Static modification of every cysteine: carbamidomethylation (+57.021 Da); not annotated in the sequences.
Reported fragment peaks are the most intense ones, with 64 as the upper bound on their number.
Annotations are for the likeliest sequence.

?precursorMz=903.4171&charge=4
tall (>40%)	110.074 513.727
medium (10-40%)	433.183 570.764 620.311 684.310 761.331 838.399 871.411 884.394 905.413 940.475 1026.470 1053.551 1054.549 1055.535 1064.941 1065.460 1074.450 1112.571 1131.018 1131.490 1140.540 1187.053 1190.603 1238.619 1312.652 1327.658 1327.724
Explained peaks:
* 940.475 = y8+
* 1053.551 = y9+ +L
* 1190.603 = y10+ +H
* 1327.658 = y11+ +H
* 1187.053 = y20++
* 684.310 = b6+
* 1026.470 = b10+
* 513.727 = b10++
* 1238.619 = b12+ +IV
* 871.411 = y15-H2O++
* 1064.941 = y18-H2O++
* 1065.460 = y18-NH3++
* 110.074 = H immonium
Call: HQHGSHGGLDIVIIEEEDDSDHHLAQHLSNDR
Confidence: tentative, 60%
Could also be: none
Observed mass: 3609.639 Da

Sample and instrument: The study covers Pan troglodytes and Pongo pygmaeus. The sample: material: seminal plasma. The proteins underwent trypsin digestion. MS instrument: Orbitrap Fusion.